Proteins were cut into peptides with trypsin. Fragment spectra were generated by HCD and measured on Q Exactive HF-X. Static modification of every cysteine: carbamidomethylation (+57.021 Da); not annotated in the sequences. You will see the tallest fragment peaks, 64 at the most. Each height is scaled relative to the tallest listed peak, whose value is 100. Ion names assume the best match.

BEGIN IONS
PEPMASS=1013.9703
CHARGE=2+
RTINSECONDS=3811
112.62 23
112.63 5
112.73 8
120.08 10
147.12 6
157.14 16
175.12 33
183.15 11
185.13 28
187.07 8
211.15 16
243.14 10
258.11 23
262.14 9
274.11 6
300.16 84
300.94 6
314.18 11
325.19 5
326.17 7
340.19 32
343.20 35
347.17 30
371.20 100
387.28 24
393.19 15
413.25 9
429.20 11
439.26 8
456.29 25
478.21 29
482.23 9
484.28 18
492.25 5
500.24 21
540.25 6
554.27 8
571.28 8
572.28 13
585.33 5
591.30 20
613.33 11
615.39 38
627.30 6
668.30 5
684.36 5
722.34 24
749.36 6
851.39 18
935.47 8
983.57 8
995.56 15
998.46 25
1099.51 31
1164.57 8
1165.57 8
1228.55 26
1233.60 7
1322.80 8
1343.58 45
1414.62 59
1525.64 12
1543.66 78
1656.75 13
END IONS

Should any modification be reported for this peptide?
No, nothing to report.

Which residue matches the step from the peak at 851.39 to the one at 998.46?
The difference is 147.07, which corresponds to phenylalanine (F), residue mass 147.07.

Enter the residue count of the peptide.
It has 18 residues.

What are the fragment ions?
imm(F) 120.08, a2 157.14, y1 175.12, b2 185.13, AD internal 187.07, IE internal 243.14, ADA internal 258.11, b3 300.16, AIE internal 314.18, a4 343.20, y3 347.17, b4 371.20, DAIE internal 429.20, a5 456.29, y4 478.21, b5 484.28, a6 585.33, y5 591.30, b6 613.33, b7 684.36, y6 722.34, y7 851.39, y8 998.46, y9 1099.51, y10 1228.55, y11 1343.58, y12 1414.62, y13-H2O 1525.64, y13 1543.66, y14 1656.75

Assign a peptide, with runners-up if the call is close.
LADAIEADETFEMLMGDR 99%
Probable second peptide in the scan: MTPLEPPTEDQAFSSQLTQSVEQVMDK [z=3] - y1 147.12, y2 262.14, y3 393.19, y4 492.25, b5 572.28, y6 749.36, y10 1164.57